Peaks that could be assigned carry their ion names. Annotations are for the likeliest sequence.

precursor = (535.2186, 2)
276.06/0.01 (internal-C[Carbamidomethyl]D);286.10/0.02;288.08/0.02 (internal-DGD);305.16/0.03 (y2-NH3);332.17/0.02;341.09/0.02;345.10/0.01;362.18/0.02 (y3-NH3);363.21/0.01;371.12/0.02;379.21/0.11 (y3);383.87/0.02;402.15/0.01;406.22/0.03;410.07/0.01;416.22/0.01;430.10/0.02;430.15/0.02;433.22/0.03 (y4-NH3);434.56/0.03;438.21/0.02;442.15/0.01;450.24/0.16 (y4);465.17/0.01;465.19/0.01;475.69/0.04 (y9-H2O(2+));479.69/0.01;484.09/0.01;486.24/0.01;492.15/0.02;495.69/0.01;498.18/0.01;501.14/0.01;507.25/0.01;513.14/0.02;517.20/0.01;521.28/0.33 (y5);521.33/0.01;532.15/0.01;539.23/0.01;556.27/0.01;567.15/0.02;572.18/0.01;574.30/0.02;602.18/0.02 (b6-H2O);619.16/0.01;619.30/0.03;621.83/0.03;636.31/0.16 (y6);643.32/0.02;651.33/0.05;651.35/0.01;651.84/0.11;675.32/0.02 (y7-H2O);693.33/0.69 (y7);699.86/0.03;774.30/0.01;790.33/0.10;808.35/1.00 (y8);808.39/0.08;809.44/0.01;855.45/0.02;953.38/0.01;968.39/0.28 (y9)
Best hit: TC[Carbamidomethyl]DGDAAGFR (99%)
Modifications: carbamidomethylation on C2 | Calculated mass: 1068.4295 Da | Error: -6.4 ppm | Explained intensity: 73% | Order not fixed by the main ion series: G8-R10

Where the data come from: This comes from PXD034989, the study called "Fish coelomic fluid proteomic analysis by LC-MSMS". The sample was digested using trypsin. Acquisition was done on timsTOF Pro.